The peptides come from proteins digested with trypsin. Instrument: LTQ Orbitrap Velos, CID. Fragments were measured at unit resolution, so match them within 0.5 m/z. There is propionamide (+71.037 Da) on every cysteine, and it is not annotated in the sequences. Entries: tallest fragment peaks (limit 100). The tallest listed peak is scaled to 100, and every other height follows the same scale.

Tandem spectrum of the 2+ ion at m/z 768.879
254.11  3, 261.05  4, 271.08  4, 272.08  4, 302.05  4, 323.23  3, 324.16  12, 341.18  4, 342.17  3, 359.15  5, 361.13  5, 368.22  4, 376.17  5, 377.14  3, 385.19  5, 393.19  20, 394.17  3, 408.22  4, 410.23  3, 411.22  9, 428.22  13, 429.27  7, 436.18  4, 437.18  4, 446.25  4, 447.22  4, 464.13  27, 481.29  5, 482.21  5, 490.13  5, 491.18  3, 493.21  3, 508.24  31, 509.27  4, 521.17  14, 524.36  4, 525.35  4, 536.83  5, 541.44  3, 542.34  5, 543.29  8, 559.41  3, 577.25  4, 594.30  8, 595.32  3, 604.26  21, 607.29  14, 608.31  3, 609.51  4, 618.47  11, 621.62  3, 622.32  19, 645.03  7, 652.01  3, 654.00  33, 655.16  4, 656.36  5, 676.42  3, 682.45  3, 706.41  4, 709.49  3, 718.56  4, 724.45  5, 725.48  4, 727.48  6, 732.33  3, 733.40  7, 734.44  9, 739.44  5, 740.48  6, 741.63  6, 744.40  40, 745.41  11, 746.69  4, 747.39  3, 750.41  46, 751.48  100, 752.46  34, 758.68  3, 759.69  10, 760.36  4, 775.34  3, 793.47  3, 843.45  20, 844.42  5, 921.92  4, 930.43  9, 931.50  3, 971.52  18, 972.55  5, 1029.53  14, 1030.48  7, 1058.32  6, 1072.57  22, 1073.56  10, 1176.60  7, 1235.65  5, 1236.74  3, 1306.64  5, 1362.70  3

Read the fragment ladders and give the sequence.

A neutral mass of 1535.743 Da follows from the precursor at m/z 768.879 with charge 2+.

y ions, from the C-terminus, starting at water plus a proton (19.018):
y 361.13: +342.11 = a mass that would fit R + W
y 508.24: +147.11 = F
y 607.29: +99.05 = V
y 744.40: +137.11 = H
y 843.45: +99.05 = V
y 971.52: +128.07 = K/Q
y 1072.57: +101.05 = T
y 1235.65: +163.08 = Y
y 1306.64: +70.99 = A
Subtracting the last y ion from MH+: 230.11 = a mass that would fit D + D, or E + T, or M + V

Reading from the N-terminal end, the b series starts at a proton (1.007):
b 302.05: +301.04 = a mass that would fit D + W
b 793.47: +491.42 = a gap that this step does not resolve
b 930.43: +136.96 = H
b 1029.53: +99.10 = V
b 1176.60: +147.07 = F
b 1362.70: +186.10 = a mass that would fit W, or A + D, or E + G, or S + V
Taking water and the last b ion from MH+ leaves 156.04 = R

Result: <gap 230.11>AYT(K/Q)VHVF<gap 186.10>R, incomplete where a mass is shown.

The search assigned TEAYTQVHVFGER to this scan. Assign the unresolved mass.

Gap 230.11 -> TE (230.090)
Gap 186.10 -> GE (186.064)
Its calculated mass is 1535.737 Da, and the precursor gives 1535.743.

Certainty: highly likely, 90%
Matched peaks: b3 302.05, y3 361.13, a4 437.18, y4 508.24, y4 isotope 509.27, y5 607.29, y5 isotope 608.31, y10 2+ 618.47, y11 2+ 654.00, y6 744.40, y6 isotope 745.41, parent-H2O 2+ 759.69, b7-H2O 775.34, b7 793.47, y7 843.45, y7 isotope 844.42, b8 930.43, b8 isotope 931.50, y8 971.52, y8 isotope 972.55, b9 1029.53, b9 isotope 1030.48, y9 1072.57, y9 isotope 1073.56, b10 1176.60, y10 1235.65, y10 isotope 1236.74, y11 1306.64, b12 1362.70